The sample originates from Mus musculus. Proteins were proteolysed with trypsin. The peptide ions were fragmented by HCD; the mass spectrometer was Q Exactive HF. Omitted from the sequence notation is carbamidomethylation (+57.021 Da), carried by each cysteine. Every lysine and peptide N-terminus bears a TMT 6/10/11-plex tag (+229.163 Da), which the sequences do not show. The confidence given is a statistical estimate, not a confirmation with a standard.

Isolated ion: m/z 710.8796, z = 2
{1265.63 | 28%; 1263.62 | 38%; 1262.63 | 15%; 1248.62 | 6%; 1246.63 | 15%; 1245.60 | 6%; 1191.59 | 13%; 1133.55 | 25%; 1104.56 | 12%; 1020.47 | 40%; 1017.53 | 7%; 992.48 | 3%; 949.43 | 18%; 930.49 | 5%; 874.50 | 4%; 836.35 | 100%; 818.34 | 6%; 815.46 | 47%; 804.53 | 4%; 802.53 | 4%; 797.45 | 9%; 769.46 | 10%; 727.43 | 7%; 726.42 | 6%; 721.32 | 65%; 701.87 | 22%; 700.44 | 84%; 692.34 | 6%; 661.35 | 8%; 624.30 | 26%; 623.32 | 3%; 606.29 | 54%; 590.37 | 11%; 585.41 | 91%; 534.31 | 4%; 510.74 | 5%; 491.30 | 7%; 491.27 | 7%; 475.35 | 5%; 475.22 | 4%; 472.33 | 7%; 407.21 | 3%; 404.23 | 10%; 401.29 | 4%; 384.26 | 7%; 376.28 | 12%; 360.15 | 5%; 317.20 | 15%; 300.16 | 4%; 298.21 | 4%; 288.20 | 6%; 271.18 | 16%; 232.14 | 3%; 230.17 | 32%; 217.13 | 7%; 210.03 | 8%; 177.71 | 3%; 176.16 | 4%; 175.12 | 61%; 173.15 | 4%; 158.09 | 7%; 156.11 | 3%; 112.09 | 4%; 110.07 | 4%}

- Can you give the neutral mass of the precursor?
  1419.745 Da, i.e. (m/z − 1.00728) × 2.

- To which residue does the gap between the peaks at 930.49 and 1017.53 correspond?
  Gap of 87.04 observed, consistent with residue mass 87.03 for serine (S).

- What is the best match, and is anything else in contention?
  SSSDN(+0.98)DIALLR (prob. 0.99)

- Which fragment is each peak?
  836.35 [b6], 585.41 [y5], 700.44 [y6], 721.32 [b5], 175.12 [y1], 606.29 [b4], 815.46 [y7], 1020.47 [b8], 230.17 [whole tag], 1133.55 [b9], 701.87 [prec-H2O++], 949.43 [b7], 271.18 [y2-NH3], 1246.63 [b10], 317.20 [b1], 1104.56 [y10], 404.23 [b2], 797.45 [y7-H2O], 384.26 [y3-NH3], 158.09 [y1-NH3], 491.27 [b3], 472.33 [y4], 1017.53 [y9], 288.20 [y2], 818.34 [b6-H2O], 930.49 [y8], 300.16 [internal DIA], 298.21 [internal IAL], 112.09 [immonium R-NH3], 401.29 [y3], 992.48 [a8]

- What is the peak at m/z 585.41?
  That's y5 at m/z 585.41, in other words the last 5 residues (IALLR), charge 1+.